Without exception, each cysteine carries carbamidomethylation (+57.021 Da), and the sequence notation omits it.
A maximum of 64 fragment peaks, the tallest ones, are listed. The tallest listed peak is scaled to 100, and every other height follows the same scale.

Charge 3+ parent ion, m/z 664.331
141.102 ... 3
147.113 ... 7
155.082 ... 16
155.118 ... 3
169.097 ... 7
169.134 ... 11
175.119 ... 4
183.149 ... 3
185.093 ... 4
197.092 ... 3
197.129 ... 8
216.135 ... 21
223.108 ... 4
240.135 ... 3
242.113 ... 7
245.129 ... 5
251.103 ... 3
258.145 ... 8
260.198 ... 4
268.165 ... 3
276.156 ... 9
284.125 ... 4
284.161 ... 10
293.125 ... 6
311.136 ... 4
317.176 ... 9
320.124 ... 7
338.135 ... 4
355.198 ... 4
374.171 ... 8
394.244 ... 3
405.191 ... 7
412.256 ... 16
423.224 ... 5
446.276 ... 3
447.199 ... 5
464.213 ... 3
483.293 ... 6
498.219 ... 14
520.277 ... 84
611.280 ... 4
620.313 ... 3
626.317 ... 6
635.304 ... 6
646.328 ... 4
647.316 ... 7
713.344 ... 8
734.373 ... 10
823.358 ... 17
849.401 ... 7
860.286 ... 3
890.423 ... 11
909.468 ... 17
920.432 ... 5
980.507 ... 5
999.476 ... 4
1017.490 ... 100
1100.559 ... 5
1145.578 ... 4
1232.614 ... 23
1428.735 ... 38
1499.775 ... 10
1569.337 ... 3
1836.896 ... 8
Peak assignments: [(141.102, "int. AP-CO"), (147.113, "y1"), (155.082, "b2"), (169.097, "int. AP"), (169.134, "int. PV-CO"), (185.093, "int. PS"), (197.129, "int. PV"), (216.135, "int. SK"), (223.108, "int. SY-CO"), (242.113, "b3"), (245.129, "int. PF"), (251.103, "int. SY"), (258.145, "y2-H2O"), (268.165, "int. APV"), (276.156, "y2"), (284.125, "int. PAD"), (284.161, "int. PVS"), (311.136, "b4-H2O"), (320.124, "int. SSY-H2O"), (338.135, "int. SSY"), (355.198, "int. APVS"), (374.171, "int. PFE"), (412.256, "int. PVSK"), (423.224, "y3"), (498.219, "int. PADVD"), (520.277, "y4"), (635.304, "y5"), (734.373, "y6"), (849.401, "y7"), (920.432, "y8"), (999.476, "y9-H2O"), (1017.490, "y9"), (1145.578, "y10"), (1232.614, "y11"), (1428.735, "y13"), (1499.775, "y14"), (1836.896, "y17")]
Best candidate: GPSSYAPVSKPADVDPFEK, probability 0.99
Modifications: none | Calculated monoisotopic mass: 1989.9684 Da | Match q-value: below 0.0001 | Protein match: Cytochrome bd ubiquinol oxidase subunit 1 (cydA, A0A0B7GTI3) | Protein positions: 446-464 | Order taken from the database: G1-P2, S4-Y5, P7-V8

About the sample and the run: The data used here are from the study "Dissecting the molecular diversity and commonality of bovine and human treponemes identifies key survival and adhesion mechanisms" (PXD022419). Digest: trypsin. The instrument in this experiment was Q Exactive.